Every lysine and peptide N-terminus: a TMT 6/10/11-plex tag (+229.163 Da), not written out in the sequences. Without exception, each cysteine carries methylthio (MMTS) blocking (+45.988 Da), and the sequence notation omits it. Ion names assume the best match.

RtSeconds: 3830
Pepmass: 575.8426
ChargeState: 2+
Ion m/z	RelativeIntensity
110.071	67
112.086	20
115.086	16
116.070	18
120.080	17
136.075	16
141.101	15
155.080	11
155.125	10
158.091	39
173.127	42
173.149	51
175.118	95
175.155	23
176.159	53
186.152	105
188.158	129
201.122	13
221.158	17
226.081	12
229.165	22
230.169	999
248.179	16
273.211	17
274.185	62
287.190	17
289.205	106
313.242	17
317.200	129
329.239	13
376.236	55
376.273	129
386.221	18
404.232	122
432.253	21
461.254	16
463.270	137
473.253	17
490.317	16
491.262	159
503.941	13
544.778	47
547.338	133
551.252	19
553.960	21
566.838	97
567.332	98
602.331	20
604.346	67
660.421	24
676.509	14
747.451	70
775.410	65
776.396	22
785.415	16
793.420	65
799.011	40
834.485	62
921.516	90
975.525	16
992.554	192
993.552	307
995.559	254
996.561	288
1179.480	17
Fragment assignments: 376.273 [y1 +K], 490.317 [y2 +N], 547.338 [y3 +G], 660.421 [y4 +L], 747.451 [y5 +S], 834.485 [y6 +S], 317.200 [b1 +S], 404.232 [b2 +S], 491.262 [b3 +S], 604.346 [b4 +L], 775.410 [b6 +GN], 386.221 [b2-18], 473.253 [b3-18], 289.205 [a1], 376.236 [a2], 463.270 [a3], 566.838 [precursor-18^2], 567.332 [precursor-17^2], 230.169 [whole tag]
Match: SSSLGNK (almost certain, 99%)
Modifications: only the fixed ones | Molecular formula: C43[13C]8H89N11[15N]2O16 | Monoisotopic mass: 1149.6759 Da | Intensity explained: 51% | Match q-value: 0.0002 | Residues the ladder does not order: none

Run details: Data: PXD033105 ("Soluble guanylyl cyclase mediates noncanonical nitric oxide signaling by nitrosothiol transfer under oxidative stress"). Species in the dataset: Mus musculus and Rattus norvegicus. Protease used: trypsin. Data acquired on Q Exactive HF.